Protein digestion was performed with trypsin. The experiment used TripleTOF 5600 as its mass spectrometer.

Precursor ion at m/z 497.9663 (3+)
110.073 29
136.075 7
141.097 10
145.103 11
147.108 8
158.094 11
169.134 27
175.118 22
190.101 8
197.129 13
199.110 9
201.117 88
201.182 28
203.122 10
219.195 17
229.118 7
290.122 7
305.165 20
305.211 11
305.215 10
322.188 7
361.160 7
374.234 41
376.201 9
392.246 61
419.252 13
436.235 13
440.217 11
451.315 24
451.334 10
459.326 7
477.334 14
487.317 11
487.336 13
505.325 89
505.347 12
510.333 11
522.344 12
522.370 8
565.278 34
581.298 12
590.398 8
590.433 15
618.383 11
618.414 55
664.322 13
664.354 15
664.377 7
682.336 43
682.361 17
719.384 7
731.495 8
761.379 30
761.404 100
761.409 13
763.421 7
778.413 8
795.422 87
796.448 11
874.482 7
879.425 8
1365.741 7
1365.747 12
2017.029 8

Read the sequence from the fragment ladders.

With a charge of 3+, the precursor at m/z 497.9663 amounts to 1490.877 Da as a neutral molecule.

y series (read from the C-terminus; start 19.018, water plus a proton):
y1 175.118: +156.100 = R
y2 322.188: +147.070 = F
y3 436.235: +114.047 = N
y4 565.278: +129.043 = E
y5 664.354: +99.076 = V
y6 761.404: +97.050 = P
y7 874.482: +113.078 = L/I
Spacing between the final y ion and MH+: 617.40 = an unresolved gap

The b-ion series, read from the N-terminus, with a start of 1.007 (one proton):
b1 392.246: +391.239 = S with the terminal +304.21
b2 505.325: +113.079 = L/I
b3 618.414: +113.089 = L/I
b4 731.495: +113.081 = L/I

(itraq8)-SLILPVENFR is the matched peptide, and its calculated mass is 1490.876 Da. Note that the steps do not separate L from I.

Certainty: 99%
Peak labels:
761.404 y6
505.325 b2
392.246 b1
618.414 b3
565.278 y4
175.118 y1
305.165 y2-17
664.354 y5
477.334 a2
436.235 y3
158.094 y1-17
487.317 b2-18
440.217 internal-PVEN
305.215 tag ion
731.495 b4
874.482 y7
322.188 y2